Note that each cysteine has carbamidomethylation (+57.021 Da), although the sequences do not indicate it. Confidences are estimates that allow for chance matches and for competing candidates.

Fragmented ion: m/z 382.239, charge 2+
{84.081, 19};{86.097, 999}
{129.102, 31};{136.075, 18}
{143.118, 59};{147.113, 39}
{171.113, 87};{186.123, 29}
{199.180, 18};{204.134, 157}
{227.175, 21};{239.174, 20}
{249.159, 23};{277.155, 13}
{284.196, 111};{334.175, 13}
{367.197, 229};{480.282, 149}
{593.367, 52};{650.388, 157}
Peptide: LGILYGK
Confidence: 99%
Modifications: none | Monoisotopic mass: 762.4640 Da | Share of listed intensity explained: 99% | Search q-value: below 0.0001 | Source protein: Nuclear protein localization protein 4 (SMACR_04337, A0A8S9A514) | Neutral mass: 762.463 Da | Order not shown by the fragments: none
Peak identities: immonium K-NH3 (84.08); immonium L/I (86.10); y1-H2O (129.10); immonium Y (136.08); a2 (143.12); y1 (147.11); b2 (171.11); y2-H2O (186.12); internal IL-CO (199.18); y2 (204.13); internal IL (227.18); internal LY-CO (249.16); internal LY (277.16); b3 (284.20); internal LYG (334.18); y3 (367.20); y4 (480.28); y5 (593.37); y6 (650.39)

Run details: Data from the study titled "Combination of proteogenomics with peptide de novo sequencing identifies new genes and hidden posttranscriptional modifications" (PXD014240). The sample material stems from Sordaria macrospora. Sample conditions: strain: R19027 (wild type); genotype: wild type; genome: PRJNA391581; material: mycelium; time: 7 days; medium: BMM liquid medium; method: trypsin digestion, pH 8. The sample was digested using trypsin.